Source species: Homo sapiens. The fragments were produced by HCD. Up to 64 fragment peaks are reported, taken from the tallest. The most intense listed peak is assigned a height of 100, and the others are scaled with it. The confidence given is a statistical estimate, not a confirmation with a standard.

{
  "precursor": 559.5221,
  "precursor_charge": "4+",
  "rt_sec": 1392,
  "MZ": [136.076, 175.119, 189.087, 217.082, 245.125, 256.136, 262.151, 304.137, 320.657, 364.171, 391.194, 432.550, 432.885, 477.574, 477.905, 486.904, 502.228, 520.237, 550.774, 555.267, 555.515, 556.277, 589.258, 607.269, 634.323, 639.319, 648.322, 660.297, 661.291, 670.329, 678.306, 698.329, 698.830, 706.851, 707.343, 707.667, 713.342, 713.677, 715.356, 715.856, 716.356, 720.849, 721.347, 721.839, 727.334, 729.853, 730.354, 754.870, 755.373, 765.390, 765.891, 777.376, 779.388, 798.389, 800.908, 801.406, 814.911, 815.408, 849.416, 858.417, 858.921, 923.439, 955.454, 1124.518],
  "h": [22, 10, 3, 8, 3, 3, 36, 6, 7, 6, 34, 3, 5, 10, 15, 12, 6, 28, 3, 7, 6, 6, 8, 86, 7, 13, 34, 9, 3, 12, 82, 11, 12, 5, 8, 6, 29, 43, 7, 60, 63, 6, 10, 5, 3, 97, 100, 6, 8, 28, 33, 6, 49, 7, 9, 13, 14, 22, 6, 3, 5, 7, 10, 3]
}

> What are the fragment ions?
175.119: y1; 262.151: y2; 391.194: y3; 520.237: y4; 607.269: y5; 304.137: y5++; 678.306: y6; 777.376: y7; 1124.518: y10; 698.329: y12++; 754.870: y13++; 798.389: y14++; 670.329: y17+++; 713.342: y18+++; 256.136: b4++; 320.657: b5++; 727.334: b6; 364.171: b6++; 955.454: b8; 556.277: b9++; 648.322: b11++; 432.550: b11+++; 729.853: b12++; 486.904: b12+++; 779.388: b13++; 814.911: b14++; 858.417: b15++; 245.125: y2-NH3; 502.228: y4-H2O; 589.258: y5-H2O; 660.297: y6-H2O; 639.319: b11-H2O++; 720.849: b12-H2O++; 721.347: b12-NH3++; 849.416: b15-H2O++; 555.267: p-NH3++++; 189.087: ES-CO internal; 217.082: ES internal; 136.076: Imm-Y; 555.515: p-NH3++++ 13C; 698.830: y12++ 13C; 713.677: y18+++ 13C; 730.354: b12++ 13C; 755.373: y13++ 13C; 815.408: b14++ 13C; 858.921: b15++ 13C

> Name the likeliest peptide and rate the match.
{"PERQESLDRPSYVASEESR": "near certain"}